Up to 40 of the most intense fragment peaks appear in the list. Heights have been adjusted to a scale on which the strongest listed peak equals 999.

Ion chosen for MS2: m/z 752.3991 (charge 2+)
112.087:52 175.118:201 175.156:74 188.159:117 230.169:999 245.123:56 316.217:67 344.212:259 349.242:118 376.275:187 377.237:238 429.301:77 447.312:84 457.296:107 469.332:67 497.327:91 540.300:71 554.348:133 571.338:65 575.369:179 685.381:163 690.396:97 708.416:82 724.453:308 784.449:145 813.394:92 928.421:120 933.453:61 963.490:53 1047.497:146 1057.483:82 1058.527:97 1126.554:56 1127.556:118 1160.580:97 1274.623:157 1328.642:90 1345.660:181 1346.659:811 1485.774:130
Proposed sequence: [TMT6plex]-NINNVC[Carbamidomethyl]NLASR (prob. 0.99)
Theoretical neutral mass: 1502.7827 Da
Backbone bonds with an ion: 7 of 10
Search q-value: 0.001
Precursor neutral mass: 1502.784 Da
Specificity: one end was not made by the enzyme
Peak annotations:
175.118 → y1
933.453 → y8
1047.497 → y9
1160.580 → y10
344.212 → b1
457.296 → b2
571.338 → b3
685.381 → b4
784.449 → b5
1058.527 → b7
245.123 → y2-NH3
316.217 → a1
429.301 → a2
112.087 → R-NH3 immonium
230.169 → whole tag

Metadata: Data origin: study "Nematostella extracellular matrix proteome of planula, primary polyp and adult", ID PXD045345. The sample was sourced from Nematostella vectensis. The sample was digested using trypsin. The instrument used was Q Exactive.